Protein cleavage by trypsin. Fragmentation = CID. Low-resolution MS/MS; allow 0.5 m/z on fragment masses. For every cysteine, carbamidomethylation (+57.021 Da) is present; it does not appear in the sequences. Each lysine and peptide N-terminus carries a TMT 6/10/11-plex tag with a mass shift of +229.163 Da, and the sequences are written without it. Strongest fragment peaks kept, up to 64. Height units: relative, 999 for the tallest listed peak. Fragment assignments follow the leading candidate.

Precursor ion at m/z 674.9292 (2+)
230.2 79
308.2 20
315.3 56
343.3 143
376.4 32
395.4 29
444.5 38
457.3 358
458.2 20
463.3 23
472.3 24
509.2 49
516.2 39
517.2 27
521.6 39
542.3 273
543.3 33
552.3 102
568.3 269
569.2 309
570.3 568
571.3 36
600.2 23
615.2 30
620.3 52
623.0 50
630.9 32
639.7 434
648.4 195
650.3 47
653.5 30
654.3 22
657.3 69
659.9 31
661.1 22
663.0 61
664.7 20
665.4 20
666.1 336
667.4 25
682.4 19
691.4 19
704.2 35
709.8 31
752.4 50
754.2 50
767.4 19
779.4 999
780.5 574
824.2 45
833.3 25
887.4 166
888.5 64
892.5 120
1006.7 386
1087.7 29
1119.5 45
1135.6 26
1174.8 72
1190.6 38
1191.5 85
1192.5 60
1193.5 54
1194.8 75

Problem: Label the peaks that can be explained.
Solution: y4 at 472.3, y5 at 569.2, y6 at 682.4, y7 at 779.4, y8 at 892.5, y9 at 1006.7, b1 at 343.3, b2 at 457.3, b3 at 570.3, b4 at 667.4, b8 at 1087.7, b9 at 1174.8, y6-NH3 at 665.4, b4-NH3 at 650.3, a1 at 315.3, a3 at 542.3, b3-H2O or y5-NH3 at 552.3, p-H2O++ at 666.1, b2 M+1 at 458.2, b3 M+1 at 571.3

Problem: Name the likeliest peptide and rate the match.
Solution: {"LNIPLPPISR": 0.99}

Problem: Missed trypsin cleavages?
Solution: Missed cleavages: none.

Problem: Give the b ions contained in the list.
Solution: b1, b2, b3, b4, b8 and b9.